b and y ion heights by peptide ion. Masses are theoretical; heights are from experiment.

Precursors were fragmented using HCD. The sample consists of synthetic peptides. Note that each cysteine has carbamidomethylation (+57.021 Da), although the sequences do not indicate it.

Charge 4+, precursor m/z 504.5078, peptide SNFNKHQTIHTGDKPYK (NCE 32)
147.113 : 43 "y1"
202.082 : 56 "b2"
310.176 : 7 "y2"
349.151 : 8 "b3"
354.190 : 3 "y6++"
364.677 : 5 "b6++"
403.204 : 8 "b10+++"
404.714 : 23 "y7++"
407.229 : 39 "y3"
428.707 : 7 "b7++"
473.243 : 26 "y8++"
475.581 : 7 "y12+++"
479.230 : 15 "b8++"
535.324 : 26 "y4"
556.294 : 28 "y14+++"
580.309 : 18 "y10++"
591.289 : 7 "b5"
604.302 : 13 "b10++"
605.316 : 100 "y15+++"
623.639 : 7 "b16+++"
643.331 : 25 "y16+++"
644.338 : 18 "y11++"
683.337 : 7 "b12++"
707.372 : 30 "y6"
712.868 : 38 "y12++"
740.850 : 3 "b13++"
776.915 : 7 "y13++"
808.420 : 33 "y7"
833.937 : 3 "y14++"
945.479 : 11 "y8"
1159.611 : 5 "y10"

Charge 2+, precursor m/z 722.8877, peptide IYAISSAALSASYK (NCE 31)
147.113 : 12 "y1"
277.155 : 95 "b2"
310.176 : 10 "y2"
348.192 : 98 "b3"
397.208 : 10 "y3"
461.276 : 4 "b4"
468.245 : 11 "y4"
549.295 : 2 "y11++"
555.277 : 25 "y5"
666.346 : 2 "y13++"
668.361 : 13 "y6"
739.398 : 21 "y7"
810.436 : 20 "y8"
897.468 : 32 "y9"
984.500 : 100 "y10"
1097.584 : 35 "y11"
1168.621 : 59 "y12"
1331.684 : 8 "y13"

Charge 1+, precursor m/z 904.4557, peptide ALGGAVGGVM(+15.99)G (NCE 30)
185.128 : 3 "b2"
223.075 : 100 "y2"
242.150 : 4 "b3"
299.171 : 16 "b4"
322.143 : 21 "y3"
370.208 : 51 "b5"
379.165 : 13 "y4"
436.186 : 66 "y5"
469.277 : 33 "b6"
526.298 : 9 "b7"
535.254 : 38 "y6"
583.320 : 40 "b8"
606.292 : 6 "y7"
663.313 : 4 "y8"
682.388 : 28 "b9"
720.334 : 11 "y9"
829.424 : 8 "b10"

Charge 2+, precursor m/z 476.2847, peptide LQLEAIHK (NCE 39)
147.113 : 31 "y1"
242.150 : 48 "b2"
284.172 : 100 "y2"
355.234 : 2 "b3"
397.256 : 12 "y3"
468.293 : 19 "y4"
597.336 : 18 "y5"
710.420 : 33 "y6"
838.478 : 2 "y7"

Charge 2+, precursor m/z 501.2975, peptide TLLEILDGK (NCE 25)
204.134 : 5 "y2"
215.139 : 53 "b2"
319.161 : 5 "y3"
328.223 : 7 "b3"
394.232 : 10 "y7++"
432.245 : 7 "y4"
450.774 : 2 "y8++"
457.266 : 4 "b4"
545.329 : 13 "y5"
570.350 : 2 "b5"
674.372 : 28 "y6"
787.456 : 100 "y7"
900.540 : 2 "y8"

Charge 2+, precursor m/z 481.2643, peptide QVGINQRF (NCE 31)
166.086 : 84 "y1"
228.134 : 7 "b2"
285.156 : 4 "b3"
322.187 : 8 "y2"
398.725 : 17 "b7++"
450.246 : 12 "y3"
564.289 : 72 "y4"
677.373 : 9 "y5"
734.394 : 100 "y6"
833.463 : 9 "y7"

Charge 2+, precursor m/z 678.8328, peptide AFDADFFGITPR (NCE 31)
175.119 : 23 "y1"
219.113 : 47 "b2"
272.172 : 43 "y2"
334.140 : 81 "b3"
373.219 : 63 "y3"
405.177 : 9 "b4"
486.303 : 9 "y4"
520.204 : 20 "b5"
543.325 : 89 "y5"
667.272 : 8 "b6"
690.393 : 100 "y6"
837.462 : 72 "y7"
952.489 : 71 "y8"
1023.526 : 46 "y9"
1138.553 : 99 "y10"